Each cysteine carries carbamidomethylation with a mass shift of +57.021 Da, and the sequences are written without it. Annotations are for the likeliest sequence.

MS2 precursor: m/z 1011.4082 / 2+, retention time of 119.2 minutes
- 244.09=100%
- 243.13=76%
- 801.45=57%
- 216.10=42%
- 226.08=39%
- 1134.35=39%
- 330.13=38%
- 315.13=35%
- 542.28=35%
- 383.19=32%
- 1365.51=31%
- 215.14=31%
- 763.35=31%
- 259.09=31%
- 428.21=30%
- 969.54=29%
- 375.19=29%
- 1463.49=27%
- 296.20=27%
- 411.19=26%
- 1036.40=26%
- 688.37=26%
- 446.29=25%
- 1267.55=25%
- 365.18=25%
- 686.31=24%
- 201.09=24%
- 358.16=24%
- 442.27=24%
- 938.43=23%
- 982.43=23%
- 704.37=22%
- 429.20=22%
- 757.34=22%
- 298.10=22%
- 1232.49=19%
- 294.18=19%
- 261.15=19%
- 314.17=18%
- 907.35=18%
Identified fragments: 261.15 y2, 375.19 y3, 1463.49 b13, 243.13 y2-H2O, 358.16 y3-NH3, 428.21 y4-H2O, 429.20 y4-NH3, 542.28 y5-NH3, 296.20 b3-H3PO4, 907.35 b9-H3PO4, 1036.40 b10-H3PO4, 1365.51 b13-H3PO4, 314.17 int(ELA), 315.13 int(ANE), 330.13 int(EAE)
Matches: {"IT[+79.9663]VNGDSS[+79.9663]AEAEELANEI": "long shot", "IT[+79.9663]VNGDS[+79.9663]SAEAEELANEI": "long shot", "ITVNGDS[+79.9663]S[+79.9663]AEAEELANEI": "long shot"}
Precursor neutral mass: 2020.802 Da

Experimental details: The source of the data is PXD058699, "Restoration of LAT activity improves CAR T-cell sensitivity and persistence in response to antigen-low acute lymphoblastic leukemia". Derived from Homo sapiens. Experimental condition: strain: Jurkat (CD22BBz CAR clone) co-incubated with NALM6; material: cells; time: 15 min co-incubation; extract: phosphopeptides (TiO2 and Fe-NTA enrichment); fraction: high pH fraction 11. Enzyme used for proteolysis: trypsin. For these measurements the instrument was Q Exactive HF-X and fragmentation was done by HCD.